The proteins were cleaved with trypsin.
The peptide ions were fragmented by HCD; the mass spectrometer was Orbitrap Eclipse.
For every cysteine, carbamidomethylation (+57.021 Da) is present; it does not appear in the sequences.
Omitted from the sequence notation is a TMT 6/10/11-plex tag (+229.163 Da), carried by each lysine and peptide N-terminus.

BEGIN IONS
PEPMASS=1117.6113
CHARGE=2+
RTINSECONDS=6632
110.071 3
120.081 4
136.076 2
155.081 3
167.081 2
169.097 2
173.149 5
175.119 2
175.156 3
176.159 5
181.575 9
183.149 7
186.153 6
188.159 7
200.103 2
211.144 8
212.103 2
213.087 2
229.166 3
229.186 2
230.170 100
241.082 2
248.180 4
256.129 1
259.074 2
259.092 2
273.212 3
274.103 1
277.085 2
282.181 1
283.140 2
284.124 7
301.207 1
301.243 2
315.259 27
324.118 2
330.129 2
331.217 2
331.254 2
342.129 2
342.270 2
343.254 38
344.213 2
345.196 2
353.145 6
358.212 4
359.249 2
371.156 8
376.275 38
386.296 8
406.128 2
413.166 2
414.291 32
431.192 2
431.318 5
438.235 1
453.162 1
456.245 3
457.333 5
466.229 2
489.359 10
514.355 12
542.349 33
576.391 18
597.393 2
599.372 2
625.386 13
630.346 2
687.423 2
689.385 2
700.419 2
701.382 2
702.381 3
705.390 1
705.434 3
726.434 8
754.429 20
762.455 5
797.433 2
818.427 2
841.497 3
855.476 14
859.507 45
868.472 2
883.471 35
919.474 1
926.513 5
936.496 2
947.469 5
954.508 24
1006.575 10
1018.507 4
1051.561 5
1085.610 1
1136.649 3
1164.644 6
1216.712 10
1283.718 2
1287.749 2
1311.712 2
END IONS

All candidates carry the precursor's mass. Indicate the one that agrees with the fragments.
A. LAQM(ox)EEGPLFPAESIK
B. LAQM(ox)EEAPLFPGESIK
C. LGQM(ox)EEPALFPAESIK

LAQM(ox)EEAPLFPGESIK (B).

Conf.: 99%
Fragment assignments: imm. F 120.08 | int. PG 155.08 | int. AP 169.10 | int. PL-CO 183.15 | int. AQ 200.10 | int. PL 211.14 | whole tag 230.17 | int. EE-H2O 241.08 | int. M(ox)E-H2O 259.07 | int. EE 259.09 | int. GES 274.10 | int. M(ox)E 277.09 | int. APL 282.18 | int. PGE 284.12 | a1 315.26 | int. EEA 330.13 | b1 343.25 | int. PLF 358.21 | y1-NH3 359.25 | int. PGES 371.16 | y1 376.28 | a2 386.30 | int. M(ox)EE 406.13 | b2 414.29 | int. FPGE 431.19 | y2 489.36 | a3 514.36 | b3 542.35 | y3 576.39 | b4-CH4SO 625.39 | y4-H2O 687.42 | b4 689.39 | y4 705.43 | b5-CH4SO 754.43 | y5 762.46 | b5 818.43 | y6-H2O 841.50 | y6 859.51 | b6-CH4SO 883.47 | a6 919.47 | b6 947.47 | b7-CH4SO 954.51 | y7 1006.58 | b7 1018.51 | b8-CH4SO 1051.56 | p-CH4SO^2+ 1085.61 | b9-CH4SO 1164.64 | y9 1216.71 | y10 1287.75 | b10-CH4SO 1311.71